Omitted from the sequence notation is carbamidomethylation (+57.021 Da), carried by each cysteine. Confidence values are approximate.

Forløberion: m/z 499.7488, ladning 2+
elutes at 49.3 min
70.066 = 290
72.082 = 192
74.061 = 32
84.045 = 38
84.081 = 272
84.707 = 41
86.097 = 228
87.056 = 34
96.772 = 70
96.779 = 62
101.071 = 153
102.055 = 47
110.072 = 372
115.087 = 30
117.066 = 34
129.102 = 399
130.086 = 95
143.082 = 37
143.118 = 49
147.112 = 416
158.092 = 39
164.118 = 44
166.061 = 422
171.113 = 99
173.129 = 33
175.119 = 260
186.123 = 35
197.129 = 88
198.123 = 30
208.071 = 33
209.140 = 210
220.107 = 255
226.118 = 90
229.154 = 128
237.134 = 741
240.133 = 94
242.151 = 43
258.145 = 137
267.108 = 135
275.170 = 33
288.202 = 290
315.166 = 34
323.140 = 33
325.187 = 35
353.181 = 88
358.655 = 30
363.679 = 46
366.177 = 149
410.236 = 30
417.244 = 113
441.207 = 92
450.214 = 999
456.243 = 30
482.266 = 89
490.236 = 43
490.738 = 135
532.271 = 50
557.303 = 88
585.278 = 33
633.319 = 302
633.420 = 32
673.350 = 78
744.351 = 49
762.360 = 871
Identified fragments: y7++ = 450.21; y6 = 762.36; b2 = 237.13; immonium H = 110.07; y5 = 633.32; y2 = 288.20; y1 = 175.12; immonium L/I = 86.10; a2 = 209.14; immonium V = 72.08; b3 = 366.18; internal HE = 267.11; parent-H2O++ = 490.74; y3 = 417.24; y7-H2O++ = 441.21; y4 = 532.27; y6-H2O = 744.35; immonium E = 102.06; y1-NH3 = 158.09; immonium E-H2O = 84.05; immonium T = 74.06
Possible identities:
1. VHETDELR (firm, 99%)
PTMs: none
Formula: C41H67N13O16
Calculated monoisotopic mass: 997.4829 Da
Precursor error: +0.2 ppm
Intensity explained: 56%
Bonds covered: 7 of 7
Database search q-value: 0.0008
Observed mass: 997.483 Da

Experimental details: Conditions of this sample: organism: Synechococcus; treatment: cyanophage infection. Proteolysis: trypsin. The instrument was Q Exactive, and the fragmentation method was HCD.